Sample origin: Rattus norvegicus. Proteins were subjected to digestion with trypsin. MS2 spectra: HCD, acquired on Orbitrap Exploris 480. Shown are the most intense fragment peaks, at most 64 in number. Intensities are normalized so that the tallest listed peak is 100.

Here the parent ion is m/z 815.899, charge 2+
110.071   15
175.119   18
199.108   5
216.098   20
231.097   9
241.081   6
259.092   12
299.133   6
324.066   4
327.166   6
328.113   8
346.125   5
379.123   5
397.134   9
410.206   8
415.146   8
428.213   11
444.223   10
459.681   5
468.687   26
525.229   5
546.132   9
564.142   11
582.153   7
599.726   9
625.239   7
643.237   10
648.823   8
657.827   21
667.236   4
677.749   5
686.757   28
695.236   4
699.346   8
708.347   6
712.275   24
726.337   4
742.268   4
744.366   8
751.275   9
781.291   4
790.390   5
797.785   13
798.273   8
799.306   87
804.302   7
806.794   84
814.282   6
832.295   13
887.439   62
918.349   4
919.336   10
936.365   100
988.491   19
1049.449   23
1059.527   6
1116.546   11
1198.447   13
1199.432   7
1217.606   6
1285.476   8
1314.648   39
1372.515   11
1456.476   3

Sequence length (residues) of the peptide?
It contains 17 residues.

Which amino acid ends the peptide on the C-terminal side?
Arginine, i.e. R.

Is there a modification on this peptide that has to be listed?
No reportable modification.

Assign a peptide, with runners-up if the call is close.
NTTPTGATPPAGMASTR
ID confidence: confident

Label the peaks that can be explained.
175.119,y(1)
216.098,b(2)
299.133,b(3)-H2O
327.166,internal PTGA
428.213,internal PTGAT
444.223,y(9)++
648.823,y(14)-H2O++
657.827,y(14)++
699.346,y(15)-H2O++
708.347,y(15)++
726.337,b(8)-H2O
790.390,y(8)
887.439,y(9)
988.491,y(10)
1059.527,y(11)
1116.546,y(12)
1314.648,y(14)
Another precursor seems to contribute: EESSC(+45.99)IHSSC(+45.99)TAER [z=2] - b(2) 259.092, b(3) 346.125, b(5) 582.153, y(5) 625.239, b(6) 695.236, y(6) 712.275, y(7) 799.306, b(7) 832.295, y(8) 936.365, y(9) 1049.449, y(10) 1198.447, y(11) 1285.476, y(12) 1372.515, b(13) 1456.476